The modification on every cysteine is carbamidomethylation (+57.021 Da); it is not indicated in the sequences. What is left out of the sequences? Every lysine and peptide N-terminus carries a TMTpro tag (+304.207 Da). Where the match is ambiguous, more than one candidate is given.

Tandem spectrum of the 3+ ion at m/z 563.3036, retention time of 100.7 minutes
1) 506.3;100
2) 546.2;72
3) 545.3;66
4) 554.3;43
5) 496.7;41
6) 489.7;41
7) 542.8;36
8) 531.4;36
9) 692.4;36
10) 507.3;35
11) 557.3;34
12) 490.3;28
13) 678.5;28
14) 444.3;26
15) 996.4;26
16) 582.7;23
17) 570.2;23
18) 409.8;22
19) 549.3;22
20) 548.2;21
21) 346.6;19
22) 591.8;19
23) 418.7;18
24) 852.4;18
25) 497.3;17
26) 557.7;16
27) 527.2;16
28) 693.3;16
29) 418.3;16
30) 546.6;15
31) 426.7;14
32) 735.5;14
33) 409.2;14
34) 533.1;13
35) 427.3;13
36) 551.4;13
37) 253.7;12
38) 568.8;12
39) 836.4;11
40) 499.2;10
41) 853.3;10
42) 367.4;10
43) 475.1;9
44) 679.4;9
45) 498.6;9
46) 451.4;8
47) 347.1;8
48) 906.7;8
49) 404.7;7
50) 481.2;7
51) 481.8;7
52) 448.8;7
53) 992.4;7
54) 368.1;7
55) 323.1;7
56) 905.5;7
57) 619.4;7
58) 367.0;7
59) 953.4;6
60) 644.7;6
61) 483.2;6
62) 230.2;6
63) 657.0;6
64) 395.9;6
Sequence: ILFGTCWPSFR
Est. probability: 99%
Modified residues: only the fixed ones | Chemical formula: C74[13C]7H119N17[15N]2O18S | Precursor error: +0.8 ppm | Share of listed intensity explained: 45% | Backbone bonds with an ion: 8 of 10 | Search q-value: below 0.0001 | Protein match: Amidohydrolase-related domain-containing protein (KY5_0296c, A0A291Q1F5) | Location: 279-289 | Neutral mass: 1686.889 Da
Peaks accounted for: 409.2 (y3) | 506.3 (y4) | 253.7 (y4^2+) | 692.4 (y5) | 346.6 (y5^2+) | 852.4 (y6) | 426.7 (y6^2+) | 953.4 (y7) | 418.3 (b1) | 531.4 (b2) | 678.5 (b3) | 735.5 (b4) | 836.4 (b5) | 996.4 (b6) | 499.2 (b6^2+) | 591.8 (b7^2+) | 992.4 (y8-18) | 409.8 (b5-18^2+) | 489.7 (b6-18^2+) | 557.3 (precursor-18^3+) | 507.3 (y4 13C) | 679.4 (b3 13C) | 693.3 (y5 13C) | 853.3 (y6 13C)

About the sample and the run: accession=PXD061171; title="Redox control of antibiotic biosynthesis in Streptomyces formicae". Derived from Streptomyces formicae. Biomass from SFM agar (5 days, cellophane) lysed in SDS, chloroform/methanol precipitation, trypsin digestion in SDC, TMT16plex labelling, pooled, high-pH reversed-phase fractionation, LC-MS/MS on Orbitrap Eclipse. Sample conditions: material: whole-cell biomass; medium: SFM agar; time: 5 days growth. Proteolytic enzyme: trypsin. Recorded with CID fragmentation (instrument: Orbitrap Eclipse). Expect fragment mass errors of up to 0.5 m/z.